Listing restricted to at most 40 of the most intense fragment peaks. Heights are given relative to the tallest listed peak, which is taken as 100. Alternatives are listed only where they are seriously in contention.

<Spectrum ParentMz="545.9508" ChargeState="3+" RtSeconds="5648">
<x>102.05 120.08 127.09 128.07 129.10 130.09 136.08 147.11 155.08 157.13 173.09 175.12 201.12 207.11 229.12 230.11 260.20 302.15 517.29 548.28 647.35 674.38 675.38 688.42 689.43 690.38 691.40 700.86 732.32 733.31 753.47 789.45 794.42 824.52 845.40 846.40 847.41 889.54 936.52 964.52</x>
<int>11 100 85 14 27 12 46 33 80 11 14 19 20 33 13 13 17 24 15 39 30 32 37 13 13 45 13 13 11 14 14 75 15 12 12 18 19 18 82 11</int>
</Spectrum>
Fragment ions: 175.12 -> y1 | 548.28 -> y5 | 647.35 -> y6 | 794.42 -> y7 | 230.11 -> b2 | 120.08 -> imm(F)
Peptide call: TQLVGDDLFVTNSAR 0.90
Modifications: none | Monoisotopic mass: 1634.8264 Da | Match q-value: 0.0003

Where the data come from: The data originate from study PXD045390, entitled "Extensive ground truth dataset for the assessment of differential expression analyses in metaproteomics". Digestion enzyme: trypsin. Instrument: Orbitrap Exploris 480 (fragmentation by HCD).